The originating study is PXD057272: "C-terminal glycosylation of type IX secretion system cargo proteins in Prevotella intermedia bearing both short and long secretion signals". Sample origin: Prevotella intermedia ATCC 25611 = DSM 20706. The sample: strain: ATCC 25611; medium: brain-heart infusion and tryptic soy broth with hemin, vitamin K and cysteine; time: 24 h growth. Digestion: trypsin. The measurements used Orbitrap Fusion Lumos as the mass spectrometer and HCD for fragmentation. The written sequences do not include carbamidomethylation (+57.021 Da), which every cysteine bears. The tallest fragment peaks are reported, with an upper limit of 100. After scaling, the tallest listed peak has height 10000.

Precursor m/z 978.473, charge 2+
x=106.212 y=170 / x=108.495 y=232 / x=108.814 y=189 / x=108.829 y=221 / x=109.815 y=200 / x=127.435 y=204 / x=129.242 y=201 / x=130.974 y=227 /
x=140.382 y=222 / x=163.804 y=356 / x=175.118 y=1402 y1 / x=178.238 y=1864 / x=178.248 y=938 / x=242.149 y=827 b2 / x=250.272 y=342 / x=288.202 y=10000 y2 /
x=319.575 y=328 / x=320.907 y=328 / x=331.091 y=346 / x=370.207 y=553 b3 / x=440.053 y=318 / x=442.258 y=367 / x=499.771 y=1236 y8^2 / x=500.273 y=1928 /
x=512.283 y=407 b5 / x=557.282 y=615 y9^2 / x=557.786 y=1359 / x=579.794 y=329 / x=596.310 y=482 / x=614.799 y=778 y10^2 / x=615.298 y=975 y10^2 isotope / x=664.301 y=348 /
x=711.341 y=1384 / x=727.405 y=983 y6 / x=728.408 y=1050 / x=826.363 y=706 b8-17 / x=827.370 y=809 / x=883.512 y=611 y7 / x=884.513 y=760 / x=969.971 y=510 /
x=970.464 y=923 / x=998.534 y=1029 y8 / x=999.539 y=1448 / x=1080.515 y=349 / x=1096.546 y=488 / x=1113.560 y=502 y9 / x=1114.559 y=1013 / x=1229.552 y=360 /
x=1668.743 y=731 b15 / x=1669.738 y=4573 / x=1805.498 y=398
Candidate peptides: {"IQQAATDDN(deam)DRPINDIR": 0.99}
Modified residues: deamidation on N9; Bonds covered: 10 of 16; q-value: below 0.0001; Measured neutral mass: 1954.931 Da